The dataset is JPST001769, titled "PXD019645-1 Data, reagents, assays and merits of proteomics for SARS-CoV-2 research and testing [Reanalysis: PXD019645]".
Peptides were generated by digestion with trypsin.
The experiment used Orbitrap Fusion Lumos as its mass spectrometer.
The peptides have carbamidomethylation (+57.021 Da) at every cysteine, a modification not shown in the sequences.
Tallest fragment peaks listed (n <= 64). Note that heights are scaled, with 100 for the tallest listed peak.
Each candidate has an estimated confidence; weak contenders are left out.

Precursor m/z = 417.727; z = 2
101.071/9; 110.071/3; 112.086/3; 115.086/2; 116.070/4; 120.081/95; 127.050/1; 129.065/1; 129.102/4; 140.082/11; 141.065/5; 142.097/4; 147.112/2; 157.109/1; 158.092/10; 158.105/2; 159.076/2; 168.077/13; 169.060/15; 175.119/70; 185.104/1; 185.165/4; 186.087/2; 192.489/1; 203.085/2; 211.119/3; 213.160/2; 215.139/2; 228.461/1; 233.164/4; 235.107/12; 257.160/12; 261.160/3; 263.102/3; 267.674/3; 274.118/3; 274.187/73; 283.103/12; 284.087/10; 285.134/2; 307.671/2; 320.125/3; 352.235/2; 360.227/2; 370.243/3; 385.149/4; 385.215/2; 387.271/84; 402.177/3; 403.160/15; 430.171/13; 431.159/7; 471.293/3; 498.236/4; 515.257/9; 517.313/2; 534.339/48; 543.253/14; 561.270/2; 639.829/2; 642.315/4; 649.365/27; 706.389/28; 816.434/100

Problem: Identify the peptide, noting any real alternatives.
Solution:
- QGDFLVR, 99%

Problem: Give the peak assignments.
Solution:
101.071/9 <a1+>; 110.071/3 <n/a>; 112.086/3 <imm(R-NH3)>; 115.086/2 <n/a>; 116.070/4 <n/a>; 120.081/95 <imm(F)>; 127.050/1 <n/a>; 129.065/1 <n/a>; 129.102/4 <n/a>; 140.082/11 <n/a>; 141.065/5 <n/a>; 142.097/4 <n/a>; 147.112/2 <n/a>; 157.109/1 <y1-H2O+>; 158.092/10 <a2+>; 158.105/2 <n/a>; 159.076/2 <n/a>; 168.077/13 <b2-H2O+>; 169.060/15 <b2-NH3+>; 175.119/70 <y1+>; 185.104/1 <n/a>; 185.165/4 <internal LV-CO>; 186.087/2 <b2+>; 192.489/1 <n/a>; 203.085/2 <n/a>; 211.119/3 <n/a>; 213.160/2 <internal LV>; 215.139/2 <n/a>; 228.461/1 <n/a>; 233.164/4 <internal FL-CO>; 235.107/12 <internal DF-CO>; 257.160/12 <y2-NH3+>; 261.160/3 <internal FL>; 263.102/3 <internal DF>; 267.674/3 <y4++>; 274.118/3 <n/a>; 274.187/73 <y2+>; 283.103/12 <b3-H2O+>; 284.087/10 <b3-NH3+>; 285.134/2 <n/a>; 307.671/2 <n/a>; 320.125/3 <internal GDF>; 352.235/2 <n/a>; 360.227/2 <internal FLV>; 370.243/3 <y3-NH3+>; 385.149/4 <n/a>; 385.215/2 <n/a>; 387.271/84 <y3+>; 402.177/3 <n/a>; 403.160/15 <n/a>; 430.171/13 <b4-H2O+>; 431.159/7 <b4-NH3+>; 471.293/3 <n/a>; 498.236/4 <n/a>; 515.257/9 <n/a>; 517.313/2 <y4-NH3+>; 534.339/48 <y4+>; 543.253/14 <b5-H2O+>; 561.270/2 <b5+>; 639.829/2 <n/a>; 642.315/4 <n/a>; 649.365/27 <y5+>; 706.389/28 <y6+>; 816.434/100 <n/a>

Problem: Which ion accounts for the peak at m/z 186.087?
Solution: m/z 186.087, ion b2+, the first 2 residues (QG), charge 1+.